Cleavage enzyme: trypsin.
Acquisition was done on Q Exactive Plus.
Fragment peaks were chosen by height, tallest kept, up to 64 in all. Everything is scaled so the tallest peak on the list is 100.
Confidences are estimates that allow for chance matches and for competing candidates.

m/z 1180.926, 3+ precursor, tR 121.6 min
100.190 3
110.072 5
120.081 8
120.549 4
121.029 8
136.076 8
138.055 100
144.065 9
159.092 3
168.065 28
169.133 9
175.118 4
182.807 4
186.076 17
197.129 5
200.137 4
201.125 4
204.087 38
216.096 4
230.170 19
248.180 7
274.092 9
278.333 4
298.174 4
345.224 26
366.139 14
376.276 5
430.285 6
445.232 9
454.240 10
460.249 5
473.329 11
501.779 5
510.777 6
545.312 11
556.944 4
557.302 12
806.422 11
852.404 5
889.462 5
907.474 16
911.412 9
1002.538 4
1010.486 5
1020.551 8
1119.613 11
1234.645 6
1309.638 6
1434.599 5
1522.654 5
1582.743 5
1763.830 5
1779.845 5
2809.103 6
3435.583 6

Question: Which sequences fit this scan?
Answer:
1. [+229.1629]-SLDFNTLVDNISVDPVTGDLWVGC[+57.0215]HPN[+0.9840]GIR	99%

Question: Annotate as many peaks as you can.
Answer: y1 = 175.118; y3 = 345.224; y4 = 460.249; y5 = 557.302; y8 = 911.412; y9 = 1010.486; y11 = 1309.638; y14 = 1582.743; b2 = 430.285; b3 = 545.312; b5 = 806.422; b6 = 907.474; b7 = 1020.551; b8 = 1119.613; b9 = 1234.645; b6-H2O = 889.462; b7-H2O = 1002.538; int(PVT) = 298.174; Imm-H = 110.072; Imm-F = 120.081; Imm-W = 159.092; intact tag = 230.170

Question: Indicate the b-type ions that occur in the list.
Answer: b2, b3, b5, b6, b7, b8 and b9.

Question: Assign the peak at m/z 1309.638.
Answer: Assignment for m/z 1309.638: y11, i.e. the last 11 residues (LWVGCHPNGIR), charge 1+.

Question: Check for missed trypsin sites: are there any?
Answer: The peptide contains none.